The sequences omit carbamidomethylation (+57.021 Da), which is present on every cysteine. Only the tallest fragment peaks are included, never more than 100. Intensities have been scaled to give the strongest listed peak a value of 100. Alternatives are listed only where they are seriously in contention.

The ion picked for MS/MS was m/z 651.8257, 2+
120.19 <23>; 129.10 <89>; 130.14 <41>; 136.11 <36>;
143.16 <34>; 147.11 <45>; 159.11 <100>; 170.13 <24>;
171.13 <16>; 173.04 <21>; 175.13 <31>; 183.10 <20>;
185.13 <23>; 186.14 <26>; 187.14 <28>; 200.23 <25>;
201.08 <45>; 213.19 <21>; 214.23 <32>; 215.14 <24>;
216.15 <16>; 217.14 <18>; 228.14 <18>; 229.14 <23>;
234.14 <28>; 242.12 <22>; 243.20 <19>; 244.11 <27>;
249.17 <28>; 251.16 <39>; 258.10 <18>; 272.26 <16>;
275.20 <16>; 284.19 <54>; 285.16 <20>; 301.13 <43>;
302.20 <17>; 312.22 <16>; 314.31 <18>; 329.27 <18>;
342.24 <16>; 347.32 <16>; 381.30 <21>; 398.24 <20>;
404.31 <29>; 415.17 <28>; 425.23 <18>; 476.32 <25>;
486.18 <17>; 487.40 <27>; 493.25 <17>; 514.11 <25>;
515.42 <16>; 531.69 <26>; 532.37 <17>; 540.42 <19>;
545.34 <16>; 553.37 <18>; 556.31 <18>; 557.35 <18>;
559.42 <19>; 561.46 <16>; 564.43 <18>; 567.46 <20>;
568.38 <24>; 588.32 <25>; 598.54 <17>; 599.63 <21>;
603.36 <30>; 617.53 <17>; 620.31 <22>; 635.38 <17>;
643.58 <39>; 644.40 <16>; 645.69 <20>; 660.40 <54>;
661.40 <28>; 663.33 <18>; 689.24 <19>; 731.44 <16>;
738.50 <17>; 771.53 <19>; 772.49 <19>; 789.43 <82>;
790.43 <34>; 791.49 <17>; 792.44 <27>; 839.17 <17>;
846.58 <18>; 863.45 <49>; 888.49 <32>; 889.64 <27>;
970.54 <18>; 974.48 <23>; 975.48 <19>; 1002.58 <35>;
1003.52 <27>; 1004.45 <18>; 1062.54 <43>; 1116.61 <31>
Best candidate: WNNVEGAQGLSK
Confidence in the match: almost certain, 99%
Modified residues: none
Elemental formula: C56H87N17O19
Observed mass: 1301.637 Da
Fragment annotation: 129.10 [y1-H2O] | 147.11 [y1] | 217.14 [y2-NH3] | 234.14 [y2] | 284.19 [b2-NH3] | 301.13 [b2] | 329.27 [y3-H2O] | 347.32 [y3] | 398.24 [b3-NH3] | 404.31 [y4] | 415.17 [b3] | 532.37 [y5] | 603.36 [y6] | 660.40 [y7] | 661.40 [y7 iso1] | 789.43 [y8] | 790.43 [y8 iso1] | 888.49 [y9] | 1002.58 [y10] | 1003.52 [y10 iso1] | 1116.61 [y11]

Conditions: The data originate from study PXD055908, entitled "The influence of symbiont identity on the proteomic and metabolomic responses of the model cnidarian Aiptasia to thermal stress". The sample was sourced from Exaiptasia diaphana. Experimental condition: material: host tissue fraction (symbionts removed). The proteins were cleaved with trypsin. Measured on Orbitrap Fusion Lumos (HCD). Fragments were measured at unit resolution, so match them within 0.5 m/z.